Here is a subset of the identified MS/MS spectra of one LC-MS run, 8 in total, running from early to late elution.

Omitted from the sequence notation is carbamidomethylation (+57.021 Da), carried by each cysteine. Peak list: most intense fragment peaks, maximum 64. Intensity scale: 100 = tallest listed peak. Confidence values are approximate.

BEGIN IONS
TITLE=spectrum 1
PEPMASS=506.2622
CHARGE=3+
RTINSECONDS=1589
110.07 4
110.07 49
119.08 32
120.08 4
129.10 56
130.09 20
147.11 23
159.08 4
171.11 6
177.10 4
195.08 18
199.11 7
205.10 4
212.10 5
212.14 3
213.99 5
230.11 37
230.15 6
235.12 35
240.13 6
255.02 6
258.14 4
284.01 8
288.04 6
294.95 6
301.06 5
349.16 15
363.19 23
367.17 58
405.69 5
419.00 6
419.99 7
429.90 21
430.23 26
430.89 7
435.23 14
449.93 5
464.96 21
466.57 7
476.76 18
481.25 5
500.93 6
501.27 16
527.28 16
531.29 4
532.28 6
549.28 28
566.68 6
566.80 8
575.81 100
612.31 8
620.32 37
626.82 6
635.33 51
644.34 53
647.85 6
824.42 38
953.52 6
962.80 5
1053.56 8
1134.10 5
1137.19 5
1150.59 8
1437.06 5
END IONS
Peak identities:
y1 +K: 147.11
y3 +SE: 363.19
y5 +SV: 549.28
y6 +A: 620.32
y8 +GF: 824.42
y9^2 +K: 476.76
y10 +T: 1053.56
y10^2: 527.28
y11^2 +P: 575.81
y12^2 +H: 644.34
y12^3: 429.90
b2 +TQ: 230.11
b3 +H: 367.17
y1-H2O: 129.10
y1-NH3: 130.09
y2-H2O: 258.14
y11-H2O^2: 566.80
y12-H2O^2: 635.33
b2-H2O: 212.10
b3-H2O: 349.16
b12-H2O^2: 612.31
internal AS: 159.08
internal PT-CO: 171.11
internal GF-CO: 177.10
internal PT: 199.11
internal GF: 205.10
internal TK-H2O: 212.14
internal TK: 230.15
internal HP: 235.12
internal PTKGF: 531.29
imm. H: 110.07
imm. F: 120.08
y12^3 iso1: 430.23
Top candidate: TQHPTKGFASVSEK
Reliability: confident, 99%
Error: -2.2 ppm; Intensity explained: 76%

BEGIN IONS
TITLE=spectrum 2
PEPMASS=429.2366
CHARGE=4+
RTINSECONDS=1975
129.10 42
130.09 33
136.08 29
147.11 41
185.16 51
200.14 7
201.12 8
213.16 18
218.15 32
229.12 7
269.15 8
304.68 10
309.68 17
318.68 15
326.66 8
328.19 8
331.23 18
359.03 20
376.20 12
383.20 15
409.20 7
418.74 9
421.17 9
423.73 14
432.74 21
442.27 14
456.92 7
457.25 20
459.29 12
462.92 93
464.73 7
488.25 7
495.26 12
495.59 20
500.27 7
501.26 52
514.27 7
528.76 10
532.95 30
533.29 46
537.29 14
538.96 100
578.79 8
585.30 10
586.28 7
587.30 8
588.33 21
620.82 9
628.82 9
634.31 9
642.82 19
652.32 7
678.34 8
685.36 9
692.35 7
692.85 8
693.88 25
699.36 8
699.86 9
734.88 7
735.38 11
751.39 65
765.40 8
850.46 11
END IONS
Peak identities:
y1 +K: 147.11
y2 +A: 218.15
y3 +L: 331.23
y4 +Q: 459.29
y5 +E: 588.33
y6 +Y: 751.39
y7 +V: 850.46
y11^2: 693.88
y11^3: 462.92
y12^3 +D: 501.26
y12^4: 376.20
y13^3 +L: 538.96
b2 +VL: 213.16
b3 +D: 328.19
b7^2: 432.74
b11^2: 692.35
y1-H2O: 129.10
y1-NH3: 130.09
y2-H2O: 200.14
y2-NH3: 201.12
y4-NH3: 442.27
y11-NH3^2: 685.36
b7-H2O^2: 423.73
a2: 185.16
internal LD: 229.12
internal DHR: 409.20
internal YEQ: 421.17
internal HRDK: 537.29
imm. Y: 136.08
b11^2 iso1: 692.85
Top candidate: VLDHRDKVYEQLAK
Reliability: confident, 99%
Error: -2.1 ppm; Intensity explained: 66%

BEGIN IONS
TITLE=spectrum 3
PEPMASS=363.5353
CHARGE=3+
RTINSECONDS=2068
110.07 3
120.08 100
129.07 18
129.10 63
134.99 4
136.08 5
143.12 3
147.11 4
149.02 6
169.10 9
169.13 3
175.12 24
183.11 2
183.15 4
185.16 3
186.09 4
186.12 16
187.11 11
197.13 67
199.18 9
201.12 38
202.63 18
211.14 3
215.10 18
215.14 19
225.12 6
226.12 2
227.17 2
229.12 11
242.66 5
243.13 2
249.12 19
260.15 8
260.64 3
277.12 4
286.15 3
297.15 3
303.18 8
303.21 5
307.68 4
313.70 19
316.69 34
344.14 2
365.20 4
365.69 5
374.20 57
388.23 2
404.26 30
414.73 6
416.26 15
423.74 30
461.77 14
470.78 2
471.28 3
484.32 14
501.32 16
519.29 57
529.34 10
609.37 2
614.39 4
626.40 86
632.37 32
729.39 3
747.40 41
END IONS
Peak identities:
y1 +R: 175.12
y2 +K: 303.21
y3 +T: 404.26
y3^2: 202.63
y4 +D: 519.29
y4^2: 260.15
y5 +L: 632.37
y5^2: 316.69
y6 +D: 747.40
y6^2: 374.20
y7^2 +V: 423.74
b2 +Q(deam)I: 243.13
y5-H2O^2: 307.68
y6-H2O: 729.39
y6-H2O^2: 365.20
y6-NH3^2: 365.69
y7-H2O^2: 414.73
b2-H2O: 225.12
a2: 215.14
internal DLD: 344.14
Top candidate: Q(deam)IVDLDTKR
Reliability: confident, 99%
Error: -3.0 ppm; Intensity explained: 38%

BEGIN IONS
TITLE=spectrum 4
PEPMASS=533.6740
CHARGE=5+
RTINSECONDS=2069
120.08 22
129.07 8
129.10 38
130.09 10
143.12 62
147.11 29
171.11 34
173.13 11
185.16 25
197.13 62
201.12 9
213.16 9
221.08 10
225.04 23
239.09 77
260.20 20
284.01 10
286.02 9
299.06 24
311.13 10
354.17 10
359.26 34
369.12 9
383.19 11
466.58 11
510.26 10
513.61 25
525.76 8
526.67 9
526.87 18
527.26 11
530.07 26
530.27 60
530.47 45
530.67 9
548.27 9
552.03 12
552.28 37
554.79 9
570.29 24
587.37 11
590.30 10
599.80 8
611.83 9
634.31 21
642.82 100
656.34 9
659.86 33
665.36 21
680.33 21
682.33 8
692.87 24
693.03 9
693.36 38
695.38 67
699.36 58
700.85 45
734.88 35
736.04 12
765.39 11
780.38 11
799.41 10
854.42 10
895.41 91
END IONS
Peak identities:
y1 +K: 147.11
y11^2: 642.82
y12^2 +I: 699.36
y12^3: 466.58
y13^2 +A: 734.88
y17^3: 656.34
y20^3 +AQQ: 765.39
b5: 570.29
y1-H2O: 129.10
y1-NH3: 130.09
y11-NH3^2: 634.31
b3-NH3: 354.17
b5-H2O: 552.28
b6-H2O: 680.33
precursor-H2O^5: 530.07
precursor-NH3^5: 530.27
imm. F: 120.08
precursor-NH3^5 iso1: 530.47
precursor-NH3^5 iso2: 530.67
Top candidate: QIEAQQNKQQAISEKDRGNGFFK
Reliability: fairly confident, 90%
Error: -3.0 ppm; Intensity explained: 37%

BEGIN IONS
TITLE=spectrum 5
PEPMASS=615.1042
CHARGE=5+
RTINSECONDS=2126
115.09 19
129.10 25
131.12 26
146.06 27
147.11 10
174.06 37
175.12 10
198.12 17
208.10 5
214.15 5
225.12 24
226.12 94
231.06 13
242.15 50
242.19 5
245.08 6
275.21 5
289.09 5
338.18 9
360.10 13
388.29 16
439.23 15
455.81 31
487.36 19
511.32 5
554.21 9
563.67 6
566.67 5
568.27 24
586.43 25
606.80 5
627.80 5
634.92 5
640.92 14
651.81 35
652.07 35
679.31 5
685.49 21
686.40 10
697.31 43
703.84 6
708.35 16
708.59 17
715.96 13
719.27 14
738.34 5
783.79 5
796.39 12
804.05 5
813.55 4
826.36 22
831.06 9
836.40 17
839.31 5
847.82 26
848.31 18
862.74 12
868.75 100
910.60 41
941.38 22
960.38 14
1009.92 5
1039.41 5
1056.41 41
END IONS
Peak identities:
y1 +K: 147.11
y2 +K: 275.21
y3 +L: 388.29
y4 +V: 487.36
y5 +V: 586.43
y6 +V: 685.49
y7 +Q: 813.55
y8 +P: 910.60
y8^2: 455.81
y21^3: 804.05
y22^3 +P: 836.40
y23^3 +P: 868.75
y25^5 +PQ: 566.67
b2 +IQ: 242.15
y1-H2O: 129.10
y9-NH3^2: 511.32
b2-NH3: 225.12
a2: 214.15
internal DED: 360.10
internal PPDED: 554.21
Top candidate: IQPQPPDEDGDHSDKEDEQPQVVVLKK via the M+1 peak
Reliability: fairly confident, 90%
Intensity explained: 37%

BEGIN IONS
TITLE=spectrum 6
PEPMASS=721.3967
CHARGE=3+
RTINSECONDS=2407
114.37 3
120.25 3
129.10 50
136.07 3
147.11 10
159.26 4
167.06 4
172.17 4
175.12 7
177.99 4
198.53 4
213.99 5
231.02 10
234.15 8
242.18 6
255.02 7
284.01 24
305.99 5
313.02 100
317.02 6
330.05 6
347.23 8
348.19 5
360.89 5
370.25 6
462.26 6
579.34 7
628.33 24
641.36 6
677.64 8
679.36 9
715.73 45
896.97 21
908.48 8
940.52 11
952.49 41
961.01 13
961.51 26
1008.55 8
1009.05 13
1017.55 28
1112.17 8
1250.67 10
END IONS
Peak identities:
y1 +K: 147.11
y2 +S: 234.15
y3 +L: 347.23
y4 +D: 462.26
y10: 1250.67
y15^2: 896.97
y16^2 +Q: 961.01
y17^2 +L: 1017.55
b2 +KL: 242.18
b3 +Q: 370.25
b15^2: 908.48
b17^2 +LS: 1008.55
y1-H2O: 129.10
y16-NH3^2: 952.49
y17-NH3^2: 1009.05
precursor-NH3^3: 715.73
imm. Y: 136.07
y16^2 iso1: 961.51
Top candidate: KLQGEVEKYQQLQKDLSK
Reliability: fairly confident, 90%
Error: -2.8 ppm; Intensity explained: 53%

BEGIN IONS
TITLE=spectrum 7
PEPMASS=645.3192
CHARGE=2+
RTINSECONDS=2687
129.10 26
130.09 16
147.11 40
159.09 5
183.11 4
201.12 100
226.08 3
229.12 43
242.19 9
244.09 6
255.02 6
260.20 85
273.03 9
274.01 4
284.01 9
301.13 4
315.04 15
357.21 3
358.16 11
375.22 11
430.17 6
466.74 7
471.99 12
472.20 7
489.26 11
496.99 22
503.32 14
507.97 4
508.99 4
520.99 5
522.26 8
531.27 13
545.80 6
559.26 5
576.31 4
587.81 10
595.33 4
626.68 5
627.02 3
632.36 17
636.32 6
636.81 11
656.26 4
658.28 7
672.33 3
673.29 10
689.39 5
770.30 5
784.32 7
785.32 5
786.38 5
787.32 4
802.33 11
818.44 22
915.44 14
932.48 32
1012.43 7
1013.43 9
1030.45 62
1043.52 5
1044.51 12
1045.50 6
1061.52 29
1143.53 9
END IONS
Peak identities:
y1 +K: 147.11
y2 +I: 260.20
y3 +D: 375.22
y4 +K: 503.32
y5 +E: 632.36
y6 +W: 818.44
y7 +N: 932.48
y7^2: 466.74
y8 +E: 1061.52
y8^2: 531.27
y9^2 +L: 587.81
b2 +DL: 229.12
b3 +E: 358.16
b4 +N: 472.20
b5 +W: 658.28
b6 +E: 787.32
b8 +KD: 1030.45
b9 +I: 1143.53
y1-H2O: 129.10
y1-NH3: 130.09
y2-H2O: 242.19
y3-H2O: 357.21
y8-H2O: 1043.52
y8-NH3: 1044.51
y8-H2O^2: 522.26
b6-NH3: 770.30
b8-H2O: 1012.43
b8-NH3: 1013.43
a2: 201.12
precursor-H2O^2: 636.32
precursor-NH3^2: 636.81
internal EN-H2O: 226.08
internal EN: 244.09
internal NW: 301.13
internal ENW: 430.17
imm. W: 159.09
Top candidate: DLENWEKDIK
Reliability: confident, 99%
Error: -4.7 ppm; Intensity explained: 77%

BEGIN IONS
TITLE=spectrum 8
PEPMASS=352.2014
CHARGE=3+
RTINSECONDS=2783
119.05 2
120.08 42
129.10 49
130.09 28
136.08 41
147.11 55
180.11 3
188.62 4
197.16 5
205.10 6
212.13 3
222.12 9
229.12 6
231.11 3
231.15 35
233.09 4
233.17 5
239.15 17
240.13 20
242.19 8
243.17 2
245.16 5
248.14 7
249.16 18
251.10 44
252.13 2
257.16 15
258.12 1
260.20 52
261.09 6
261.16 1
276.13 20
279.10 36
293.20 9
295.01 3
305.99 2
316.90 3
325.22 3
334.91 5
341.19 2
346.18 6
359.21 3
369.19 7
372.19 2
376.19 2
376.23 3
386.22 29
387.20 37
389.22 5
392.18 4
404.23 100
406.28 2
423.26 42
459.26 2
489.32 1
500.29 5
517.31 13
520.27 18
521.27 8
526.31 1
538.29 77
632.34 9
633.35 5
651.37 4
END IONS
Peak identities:
y1 +K: 147.11
y2 +L: 260.20
y3 +Y: 423.26
y3^2: 212.13
y4 +D: 538.29
y5 +L: 651.37
b2 +KQ: 257.16
b3 +F: 404.23
b4 +L: 517.31
b5 +D: 632.34
y1-H2O: 129.10
y1-NH3: 130.09
y2-H2O: 242.19
y2-NH3: 243.17
y4-H2O: 520.27
y5-H2O: 633.35
b2-H2O: 239.15
b2-NH3: 240.13
b2-H2O^2: 120.08
b3-H2O: 386.22
b3-NH3: 387.20
b4-NH3: 500.29
a3: 376.23
a4: 489.32
internal LD: 229.12
internal FL-CO: 233.17
internal QF-CO: 248.14
internal DY-CO: 251.10
internal FL: 261.16
internal QF: 276.13
internal DY: 279.10
internal FLD: 376.19
internal QFL: 389.22
internal LDY: 392.18
imm. Y: 136.08
Top candidate: KQFLDYLK
Reliability: confident, 99%
Error: -3.3 ppm; Intensity explained: 83%

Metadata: The sample was prepared from Homo sapiens. Enzyme used for proteolysis: trypsin. Fragmentation = HCD.